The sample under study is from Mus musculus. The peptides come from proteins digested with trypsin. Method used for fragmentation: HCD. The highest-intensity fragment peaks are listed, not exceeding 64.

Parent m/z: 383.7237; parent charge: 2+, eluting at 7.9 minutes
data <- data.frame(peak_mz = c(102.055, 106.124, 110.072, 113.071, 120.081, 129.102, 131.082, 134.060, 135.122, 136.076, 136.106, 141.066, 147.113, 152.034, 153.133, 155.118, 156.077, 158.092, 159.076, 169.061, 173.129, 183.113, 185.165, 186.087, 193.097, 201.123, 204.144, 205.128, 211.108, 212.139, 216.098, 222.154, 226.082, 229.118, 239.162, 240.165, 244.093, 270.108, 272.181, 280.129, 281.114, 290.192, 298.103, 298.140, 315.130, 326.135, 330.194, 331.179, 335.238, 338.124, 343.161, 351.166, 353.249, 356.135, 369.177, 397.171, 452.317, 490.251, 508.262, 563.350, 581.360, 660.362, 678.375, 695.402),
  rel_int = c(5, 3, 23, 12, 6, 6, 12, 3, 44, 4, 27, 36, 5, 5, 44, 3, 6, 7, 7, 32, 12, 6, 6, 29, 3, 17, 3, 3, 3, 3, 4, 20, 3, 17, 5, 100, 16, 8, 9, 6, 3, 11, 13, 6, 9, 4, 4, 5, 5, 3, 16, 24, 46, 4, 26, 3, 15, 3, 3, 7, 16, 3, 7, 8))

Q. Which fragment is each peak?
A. y1 at 153.13, y2 at 240.17, y3 at 353.25, y4 at 452.32, y5 at 581.36, y6 at 695.40, b2 at 186.09, b3 at 315.13, y1-H2O at 135.12, y1-NH3 at 136.11, y2-H2O at 222.15, y3-H2O at 335.24, y5-H2O at 563.35, y6-NH3 at 678.38, b2-NH3 at 169.06, b3-NH3 at 298.10, b4-NH3 at 397.17, a2 at 158.09, IS-CO internal at 173.13, IS-H2O internal at 183.11, IS internal at 201.12, EV-H2O internal at 211.11, NE-CO internal at 216.10, NE-H2O internal at 226.08, EV internal at 229.12, NE internal at 244.09, NEV internal at 343.16, imm E at 102.06

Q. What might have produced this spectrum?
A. ANEVISK[+6.0201], 99%

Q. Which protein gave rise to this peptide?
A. T-complex protein 1 subunit theta (Cct8, P42932), residues 460 to 466 (not unique: other genes encoding it, 1).

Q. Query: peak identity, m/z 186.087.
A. m/z 186.087, ion b2, the first 2 residues (AN), charge 1+.